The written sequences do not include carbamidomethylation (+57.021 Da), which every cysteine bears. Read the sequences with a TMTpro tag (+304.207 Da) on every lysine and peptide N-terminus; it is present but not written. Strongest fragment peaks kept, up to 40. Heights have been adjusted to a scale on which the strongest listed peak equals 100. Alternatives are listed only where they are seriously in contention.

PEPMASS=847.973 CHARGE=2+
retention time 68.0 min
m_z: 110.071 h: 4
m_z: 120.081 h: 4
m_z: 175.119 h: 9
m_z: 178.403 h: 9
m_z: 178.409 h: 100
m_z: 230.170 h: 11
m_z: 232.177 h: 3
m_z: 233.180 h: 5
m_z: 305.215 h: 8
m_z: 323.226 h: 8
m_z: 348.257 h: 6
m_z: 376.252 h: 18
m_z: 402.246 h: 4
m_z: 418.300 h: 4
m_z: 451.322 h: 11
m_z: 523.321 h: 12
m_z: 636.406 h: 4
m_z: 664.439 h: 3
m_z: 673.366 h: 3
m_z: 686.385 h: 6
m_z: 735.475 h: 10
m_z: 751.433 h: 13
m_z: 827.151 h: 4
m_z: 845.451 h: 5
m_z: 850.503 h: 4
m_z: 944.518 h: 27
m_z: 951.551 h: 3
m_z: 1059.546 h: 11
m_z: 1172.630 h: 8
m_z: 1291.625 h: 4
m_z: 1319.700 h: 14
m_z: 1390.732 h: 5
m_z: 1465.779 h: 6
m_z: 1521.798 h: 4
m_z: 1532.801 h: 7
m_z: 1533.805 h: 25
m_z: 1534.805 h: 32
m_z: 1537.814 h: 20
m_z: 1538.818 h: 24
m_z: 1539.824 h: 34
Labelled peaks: y1 +R (175.119) | y3 +NI (402.246) | y6 +AAE (673.366) | y8 +TA (845.451) | y9 +V (944.518) | y10 +D (1059.546) | y11 +I (1172.630) | y12 +F (1319.700) | b1 +A (376.252) | b2 +F (523.321) | b3 +I (636.406) | b4 +D (751.433) | b5 +V (850.503) | b6 +T (951.551) | b11-NH3 (1390.732) | a1 (348.257) | Imm-F (120.081) | intact tag (305.215)
Best hit: AFIDVTAAAENIR, 99%
Formula: C69[13C]7H124N18[15N]2O23; Monoisotopic mass: 1693.9324 Da; Explained intensity: 32%; Bond coverage: 9 of 12; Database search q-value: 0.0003; Protein match: Integrin alpha-6 (ITGA6, P23229); Species: Homo sapiens; Order taken from the database: A8-E10, N11-I12

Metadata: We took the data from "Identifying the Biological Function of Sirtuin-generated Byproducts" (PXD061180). Origin (species): Homo sapiens. Sample conditions: strain: HCT116; material: cell lysate; extract: soluble fraction after 48-58 °C heat gradient; multiplexed treatments: water control, O-acetyl-ADP-ribose, ADP-ribose, nicotinamide, NAD, AMP (1 mM each). Proteins were proteolysed with trypsin. Recorded with HCD fragmentation (instrument: Orbitrap Fusion Lumos).